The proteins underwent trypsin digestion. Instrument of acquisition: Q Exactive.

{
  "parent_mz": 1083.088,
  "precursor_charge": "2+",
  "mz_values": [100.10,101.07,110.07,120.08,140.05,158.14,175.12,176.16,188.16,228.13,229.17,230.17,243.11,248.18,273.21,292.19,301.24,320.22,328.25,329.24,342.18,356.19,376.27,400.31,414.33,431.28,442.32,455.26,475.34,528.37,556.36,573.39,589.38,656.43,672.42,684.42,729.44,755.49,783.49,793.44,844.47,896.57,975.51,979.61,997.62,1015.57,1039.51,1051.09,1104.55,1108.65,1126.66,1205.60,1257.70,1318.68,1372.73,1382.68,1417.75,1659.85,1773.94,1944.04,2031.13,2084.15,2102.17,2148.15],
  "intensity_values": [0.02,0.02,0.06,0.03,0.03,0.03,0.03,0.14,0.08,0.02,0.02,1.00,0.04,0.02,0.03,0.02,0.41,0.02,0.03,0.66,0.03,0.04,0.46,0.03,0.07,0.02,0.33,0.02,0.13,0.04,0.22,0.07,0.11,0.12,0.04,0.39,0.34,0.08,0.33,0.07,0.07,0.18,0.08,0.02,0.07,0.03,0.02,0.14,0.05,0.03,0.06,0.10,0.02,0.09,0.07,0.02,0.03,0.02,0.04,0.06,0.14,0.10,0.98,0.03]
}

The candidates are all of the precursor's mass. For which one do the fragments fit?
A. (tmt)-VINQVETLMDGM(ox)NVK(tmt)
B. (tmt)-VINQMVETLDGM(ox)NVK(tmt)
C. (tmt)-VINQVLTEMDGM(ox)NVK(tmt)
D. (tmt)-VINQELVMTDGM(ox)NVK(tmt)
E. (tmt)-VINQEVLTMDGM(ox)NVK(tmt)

Candidate C, (tmt)-VINQVLTEMDGM(ox)NVK(tmt).

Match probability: 0.99
Annotated peaks: 376.27 [y1 +K(tmt)], 475.34 [y2 +V], 589.38 [y3 +N], 793.44 [y5 +GM(ox)], 1039.51 [y7 +MD], 1382.68 [y10 +LTE], 329.24 [b1 +(tmt)-V], 442.32 [b2 +I], 556.36 [b3 +N], 684.42 [b4 +Q], 783.49 [b5 +V], 896.57 [b6 +L], 997.62 [b7 +T], 1126.66 [b8 +E], 1257.70 [b9 +M], 1372.73 [b10 +D], 672.42 [y4-CH4SO], 729.44 [y5-CH4SO], 844.47 [y6-CH4SO], 975.51 [y7-CH4SO], 1104.55 [y8-CH4SO], 1205.60 [y9-CH4SO], 1318.68 [y10-CH4SO], 1417.75 [y11-CH4SO], 1659.85 [y13-CH4SO], 979.61 [b7-H2O], 1108.65 [b8-H2O], 301.24 [a1], 414.33 [a2], 528.37 [a3], 656.43 [a4], 755.49 [a5], 1051.09 [p-CH4SO++], 228.13 [IN internal], 243.11 [NQ internal], 342.18 [NQV internal], 356.19 [INQ internal], 455.26 [INQV internal], 101.07 [immonium Q], 230.17 [tag ion]